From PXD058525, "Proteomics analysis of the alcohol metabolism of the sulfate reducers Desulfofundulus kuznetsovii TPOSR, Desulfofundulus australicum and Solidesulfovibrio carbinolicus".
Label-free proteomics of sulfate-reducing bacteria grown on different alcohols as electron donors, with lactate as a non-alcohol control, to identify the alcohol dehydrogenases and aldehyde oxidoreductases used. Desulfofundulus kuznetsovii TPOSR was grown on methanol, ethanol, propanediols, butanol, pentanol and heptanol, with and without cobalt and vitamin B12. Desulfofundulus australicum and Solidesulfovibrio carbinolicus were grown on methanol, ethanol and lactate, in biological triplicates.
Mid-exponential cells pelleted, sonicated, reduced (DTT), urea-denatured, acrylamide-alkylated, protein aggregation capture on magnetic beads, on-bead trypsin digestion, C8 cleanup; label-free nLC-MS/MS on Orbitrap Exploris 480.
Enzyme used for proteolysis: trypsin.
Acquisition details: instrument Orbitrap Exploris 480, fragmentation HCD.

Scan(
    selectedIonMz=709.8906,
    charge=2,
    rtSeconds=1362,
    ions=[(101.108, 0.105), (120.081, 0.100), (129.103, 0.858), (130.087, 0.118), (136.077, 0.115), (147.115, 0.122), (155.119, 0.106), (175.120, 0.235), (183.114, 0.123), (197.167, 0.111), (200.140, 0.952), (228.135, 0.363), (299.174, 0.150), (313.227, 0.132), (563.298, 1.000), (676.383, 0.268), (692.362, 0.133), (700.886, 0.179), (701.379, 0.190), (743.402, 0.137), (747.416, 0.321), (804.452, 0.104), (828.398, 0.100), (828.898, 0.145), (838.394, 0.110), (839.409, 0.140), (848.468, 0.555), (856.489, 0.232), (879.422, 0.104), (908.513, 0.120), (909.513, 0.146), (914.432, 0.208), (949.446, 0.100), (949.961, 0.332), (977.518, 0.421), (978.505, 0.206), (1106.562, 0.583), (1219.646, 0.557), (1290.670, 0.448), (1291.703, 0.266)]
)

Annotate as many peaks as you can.
y1+ +R = 175.120, y5+ = 563.298, y6+ +L = 676.383, y7+ +A = 747.416, y8+ +T = 848.468, y9+ +E = 977.518, y10+ +E = 1106.562, y11+ +L = 1219.646, y12+ +A = 1290.670, b2+ +KA = 200.140, b3+ +L = 313.227, b7+ = 743.402, b8+ +L = 856.489, b2-NH3+ = 183.114, a1+ = 101.108, precursor-H2O++ = 700.886, precursor-NH3++ = 701.379, F immonium = 120.081

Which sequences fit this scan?
KALEETALPFSGR
Assignment confidence: very high, 99%
Alternative assignments: none in contention

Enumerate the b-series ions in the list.
b2, b3, b7 and b8.

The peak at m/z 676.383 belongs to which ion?
m/z 676.383 = y6+; the last 6 residues (LPFSGR), charge 1+.